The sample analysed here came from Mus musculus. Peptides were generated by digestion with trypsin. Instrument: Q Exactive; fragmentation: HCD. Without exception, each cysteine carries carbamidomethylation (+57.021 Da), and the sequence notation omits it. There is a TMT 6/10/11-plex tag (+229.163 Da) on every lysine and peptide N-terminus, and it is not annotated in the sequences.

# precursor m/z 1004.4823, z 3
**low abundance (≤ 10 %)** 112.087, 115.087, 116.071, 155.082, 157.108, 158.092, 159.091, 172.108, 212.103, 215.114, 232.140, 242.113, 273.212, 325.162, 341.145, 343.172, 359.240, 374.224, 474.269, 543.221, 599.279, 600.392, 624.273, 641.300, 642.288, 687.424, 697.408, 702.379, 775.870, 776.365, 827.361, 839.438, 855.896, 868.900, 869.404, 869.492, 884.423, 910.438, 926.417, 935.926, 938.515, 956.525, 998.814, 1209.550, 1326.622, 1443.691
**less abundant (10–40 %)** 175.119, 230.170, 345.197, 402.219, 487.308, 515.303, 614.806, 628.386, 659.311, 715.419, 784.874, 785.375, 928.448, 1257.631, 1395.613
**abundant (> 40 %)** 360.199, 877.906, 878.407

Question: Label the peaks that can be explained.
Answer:
m/z 175.12: y1 +R
m/z 232.14: y2 +G
m/z 360.20: y4 +GA
m/z 659.31: y7 +PSD
m/z 928.45: y10 +PAT
m/z 614.81: y13^2 +GSR
m/z 784.87: y17^2
m/z 877.91: y19^2 +GE
m/z 345.20: b1 +D
m/z 402.22: b2 +G
m/z 515.30: b3 +L
m/z 628.39: b4 +L
m/z 715.42: b5 +S
m/z 869.49: b7 +PG
m/z 956.53: b8 +S
m/z 1257.63: b10 +WN[Deamidated]
m/z 1443.69: b12 +GE
m/z 1326.62: b25^2
m/z 157.11: y1-H2O
m/z 158.09: y1-NH3
m/z 215.11: y2-NH3
m/z 343.17: y4-NH3
m/z 641.30: y7-H2O
m/z 642.29: y7-NH3
m/z 910.44: y10-H2O
m/z 775.87: y17-H2O^2
m/z 776.37: y17-NH3^2
m/z 868.90: y19-H2O^2
m/z 926.42: y20-H2O^2
m/z 697.41: b5-H2O
m/z 938.52: b8-H2O
m/z 374.22: a2
m/z 487.31: a3
m/z 600.39: a4
m/z 687.42: a5
m/z 998.81: precursor-NH3^3
m/z 155.08: int(PG)
m/z 212.10: int(PGG)
m/z 242.11: int(SPG)
m/z 341.15: int(GEPG)
m/z 543.22: int(PGSWN[Deamidated])
m/z 112.09: imm. R-NH3
m/z 159.09: imm. W
m/z 230.17: cleaved tag
m/z 785.38: y17^2 13C
m/z 869.40: y19-H2O^2 13C
m/z 878.41: y19^2 13C

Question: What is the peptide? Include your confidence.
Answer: DGLLSPGSWN[Deamidated]GEPGGEGSRPATPSDGAGR (99%)

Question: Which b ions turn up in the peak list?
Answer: b1, b2, b3, b4, b5, b7, b8, b10, b12 and b25.

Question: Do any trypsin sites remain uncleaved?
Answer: None.

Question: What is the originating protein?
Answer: Junctophilin-2 (Jph2, Q9ET78), residues 497 to 525.